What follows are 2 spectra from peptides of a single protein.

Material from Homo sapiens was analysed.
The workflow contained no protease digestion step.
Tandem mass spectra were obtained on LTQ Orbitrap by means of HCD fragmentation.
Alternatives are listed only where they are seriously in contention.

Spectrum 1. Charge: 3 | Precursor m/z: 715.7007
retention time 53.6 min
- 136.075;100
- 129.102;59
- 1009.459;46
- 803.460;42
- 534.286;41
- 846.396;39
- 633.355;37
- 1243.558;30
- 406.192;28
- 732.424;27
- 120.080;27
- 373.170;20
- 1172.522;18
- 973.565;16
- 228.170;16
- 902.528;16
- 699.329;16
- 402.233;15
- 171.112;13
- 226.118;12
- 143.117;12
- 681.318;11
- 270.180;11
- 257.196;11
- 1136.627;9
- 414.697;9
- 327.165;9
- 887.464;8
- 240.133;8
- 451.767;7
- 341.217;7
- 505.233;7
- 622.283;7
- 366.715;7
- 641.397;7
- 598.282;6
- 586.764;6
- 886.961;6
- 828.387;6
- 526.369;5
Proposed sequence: KEDPQTFYYAVAVVKKDSG - 99%
Ion assignments: 136.08 (imm(Y)), 1009.46 (b8), 803.46 (y8), 534.29 (y5), 846.40 (b7), 633.36 (y6), 1243.56 (b10), 406.19 (y4), 732.42 (y7), 120.08 (imm(F)), 373.17 (b3), 1172.52 (b9), 973.57 (y10), 228.17 (int. VK), 902.53 (y9), 699.33 (b6), 402.23 (y8++), 171.11 (int. AV), 226.12 (int. PQ), 143.12 (int. AV-CO), 681.32 (b6-H2O), 270.18 (int. VAV), 257.20 (int. KK), 1136.63 (y11), 414.70 (b7-H2O++), 327.17 (int. PQT), 887.46 (y16++ 13C), 240.13 (b2-H2O), 451.77 (y9++), 341.22 (int. AVAV), 505.23 (b8++), 622.28 (b10++), 366.72 (y7++), 598.28 (b5), 586.76 (b9++), 886.96 (y16++), 828.39 (b7-H2O)

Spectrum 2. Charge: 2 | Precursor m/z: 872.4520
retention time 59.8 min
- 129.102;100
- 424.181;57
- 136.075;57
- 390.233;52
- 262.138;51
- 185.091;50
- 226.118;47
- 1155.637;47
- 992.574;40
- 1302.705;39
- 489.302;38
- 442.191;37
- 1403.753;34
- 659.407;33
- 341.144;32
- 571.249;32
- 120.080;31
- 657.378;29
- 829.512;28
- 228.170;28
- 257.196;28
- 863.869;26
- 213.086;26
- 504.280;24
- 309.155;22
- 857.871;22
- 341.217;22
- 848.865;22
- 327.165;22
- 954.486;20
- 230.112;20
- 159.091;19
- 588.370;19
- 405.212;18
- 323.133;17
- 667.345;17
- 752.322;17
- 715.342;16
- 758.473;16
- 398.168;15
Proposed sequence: DPQTFYYAVAVVKKD - 99%
Ion assignments: 424.18 (b4-H2O), 136.08 (imm(Y)), 390.23 (y3), 262.14 (y2), 185.09 (a2), 226.12 (int. PQ), 1155.64 (y10), 992.57 (y9), 1302.71 (y11), 489.30 (y4), 442.19 (b4), 1403.75 (y12), 659.41 (y6), 341.14 (b3), 571.25 (b5-H2O), 120.08 (imm(F)), 829.51 (y8), 228.17 (int. VK), 257.20 (int. KK), 213.09 (b2), 309.16 (int. PQT-H2O), 341.22 (int. AVAV), 327.17 (int. PQT), 230.11 (int. QT), 588.37 (y5), 405.21 (int. YAVA), 323.13 (b3-H2O), 752.32 (b6), 758.47 (y7), 398.17 (int. YYA)

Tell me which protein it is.
Serotransferrin (TF, P02787).

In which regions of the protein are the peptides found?
KEDPQTFYYAVAVVKKDSG (107-125), DPQTFYYAVAVVKKD (109-123).

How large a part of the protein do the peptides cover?
3% (19 of 698 residues).